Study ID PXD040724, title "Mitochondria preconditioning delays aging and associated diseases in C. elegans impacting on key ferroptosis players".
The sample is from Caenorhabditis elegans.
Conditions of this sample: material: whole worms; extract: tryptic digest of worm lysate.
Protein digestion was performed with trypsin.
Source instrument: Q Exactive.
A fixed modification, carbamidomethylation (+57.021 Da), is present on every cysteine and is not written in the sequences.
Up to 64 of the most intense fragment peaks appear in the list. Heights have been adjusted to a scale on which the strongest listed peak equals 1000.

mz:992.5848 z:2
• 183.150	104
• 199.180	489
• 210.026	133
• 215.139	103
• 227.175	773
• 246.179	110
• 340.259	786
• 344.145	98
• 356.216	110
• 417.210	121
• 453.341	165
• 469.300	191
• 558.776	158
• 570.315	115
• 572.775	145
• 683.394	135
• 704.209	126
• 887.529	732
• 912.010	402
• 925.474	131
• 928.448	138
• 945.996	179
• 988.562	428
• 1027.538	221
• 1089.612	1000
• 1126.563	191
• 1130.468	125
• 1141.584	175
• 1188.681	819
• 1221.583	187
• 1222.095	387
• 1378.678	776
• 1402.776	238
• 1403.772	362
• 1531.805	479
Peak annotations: 246.179 is y2 +VK; 887.529 is y9; 988.562 is y10 +T; 1089.612 is y11 +T; 1188.681 is y12 +V; 1402.776 is y14 +DV; 1531.805 is y15 +E; 227.175 is b2 +LI; 340.259 is b3 +L; 453.341 is b4 +I; 199.180 is a2; 344.145 is internal EDV; 356.216 is internal LIE; 469.300 is internal ILIE; 1403.772 is y14 isotope
Sequence: LILIEDVVTTGGSILDVVK
Posterior probability: 99%
Chemical formula: C90H158N20O29
Calculated mass: 1983.1504 Da
Error: +2.4 ppm
Backbone bonds with an ion: 9 of 18
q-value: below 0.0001
Taxon: Caenorhabditis elegans
Neutral mass: 1983.155 Da